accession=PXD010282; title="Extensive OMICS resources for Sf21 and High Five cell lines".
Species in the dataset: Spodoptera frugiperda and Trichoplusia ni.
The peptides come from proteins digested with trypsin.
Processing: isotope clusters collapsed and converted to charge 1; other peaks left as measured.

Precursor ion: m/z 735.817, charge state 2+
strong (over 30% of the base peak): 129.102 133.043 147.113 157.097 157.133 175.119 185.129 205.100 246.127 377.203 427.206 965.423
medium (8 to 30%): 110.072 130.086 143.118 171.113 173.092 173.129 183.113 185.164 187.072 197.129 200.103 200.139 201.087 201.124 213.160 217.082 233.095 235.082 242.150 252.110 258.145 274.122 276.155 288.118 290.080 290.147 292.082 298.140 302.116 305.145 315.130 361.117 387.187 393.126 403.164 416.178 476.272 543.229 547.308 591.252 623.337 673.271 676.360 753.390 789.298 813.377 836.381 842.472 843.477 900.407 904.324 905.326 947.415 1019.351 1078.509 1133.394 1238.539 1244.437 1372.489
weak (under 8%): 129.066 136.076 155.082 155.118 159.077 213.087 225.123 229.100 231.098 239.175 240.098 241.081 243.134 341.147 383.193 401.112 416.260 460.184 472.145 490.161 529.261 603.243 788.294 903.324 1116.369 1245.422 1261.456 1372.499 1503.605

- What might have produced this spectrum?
  TMC[Carbamidomethyl]LEC[Carbamidomethyl]EAVTEK - confident, 99%

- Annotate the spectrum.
  147.113 → y(1)
276.155 → y(2)
377.203 → y(3)
476.272 → y(4)
547.308 → y(5)
836.381 → y(7)
965.423 → y(8)
1078.509 → y(9)
1238.539 → y(10)
233.095 → b(2)
393.126 → b(3)
129.102 → y(1)-18
130.086 → y(1)-17
258.145 → y(2)-18
947.415 → y(8)-18
205.100 → a(2)
361.117 → int. C[Carbamidomethyl]EA
403.164 → int. C[Carbamidomethyl]LE
460.184 → int. C[Carbamidomethyl]EAV
490.161 → int. EC[Carbamidomethyl]EA
133.043 → imm(C(cam))

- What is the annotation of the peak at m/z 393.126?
  What appears at m/z 393.126 is b(3), namely the first 3 residues (TMC), charge 1+.

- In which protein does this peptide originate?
  Uncharacterized protein LOC118281559 isoform X1 (LOC118281559, A0A9R0DK15, Spodoptera frugiperda), residues 387 to 398; the same sequence is also encoded elsewhere (other genes: 2).